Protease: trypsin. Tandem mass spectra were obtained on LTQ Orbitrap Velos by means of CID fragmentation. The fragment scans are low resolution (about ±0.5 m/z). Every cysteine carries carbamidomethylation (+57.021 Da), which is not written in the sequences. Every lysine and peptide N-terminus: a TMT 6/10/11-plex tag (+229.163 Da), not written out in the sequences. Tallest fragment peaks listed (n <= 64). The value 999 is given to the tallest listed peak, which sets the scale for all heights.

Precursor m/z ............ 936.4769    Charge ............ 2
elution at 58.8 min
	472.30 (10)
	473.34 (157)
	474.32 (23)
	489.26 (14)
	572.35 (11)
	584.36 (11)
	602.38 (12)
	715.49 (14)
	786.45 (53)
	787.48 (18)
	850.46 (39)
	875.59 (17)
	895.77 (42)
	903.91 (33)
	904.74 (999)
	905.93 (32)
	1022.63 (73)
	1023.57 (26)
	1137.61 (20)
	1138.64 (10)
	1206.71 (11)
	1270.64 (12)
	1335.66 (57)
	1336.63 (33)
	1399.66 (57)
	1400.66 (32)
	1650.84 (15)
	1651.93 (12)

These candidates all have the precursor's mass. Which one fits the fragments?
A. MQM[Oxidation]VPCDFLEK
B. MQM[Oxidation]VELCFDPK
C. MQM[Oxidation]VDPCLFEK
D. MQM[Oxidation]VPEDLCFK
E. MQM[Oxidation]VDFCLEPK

E.

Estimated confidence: fairly high
Other candidates: M[Oxidation]QMVDFCLEPK, very low
Peak annotations (first sequence): 473.34 is y2; 1022.63 is y6; 1399.66 is b9; 850.46 is b5; 1400.66 is b9 13C; 1023.57 is y6 13C; 474.32 is y2 13C; 715.49 is y4; 489.26 is b2; 602.38 is y3; 1270.64 is b8; 584.36 is y3-H2O; 472.30 is b2-NH3